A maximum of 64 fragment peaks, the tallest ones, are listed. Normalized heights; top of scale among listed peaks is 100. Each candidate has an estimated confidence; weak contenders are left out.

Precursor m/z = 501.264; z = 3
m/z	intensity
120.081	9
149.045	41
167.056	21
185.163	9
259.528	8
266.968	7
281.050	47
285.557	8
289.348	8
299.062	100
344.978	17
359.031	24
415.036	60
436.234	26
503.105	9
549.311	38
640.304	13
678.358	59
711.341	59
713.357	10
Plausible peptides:
#1 GVRPDDAIELFNR (prob. 90%)
Calculated mass: 1500.7685 Da; Bond coverage: 5 of 12; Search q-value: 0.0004; Organism: Homo sapiens; Stretches of unproven order: G1-D6, F11-R13
Identified fragments: 678.358 (y5), 711.341 (b7), 549.311 (y4), 436.234 (y3), 640.304 (b6), 120.081 (immonium F)

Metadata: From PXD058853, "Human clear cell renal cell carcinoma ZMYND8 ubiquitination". Sample origin: Homo sapiens. Protease: trypsin. Instrument: LTQ Orbitrap Elite. Fragments with a clear isotope pattern were recalculated as singly charged ions.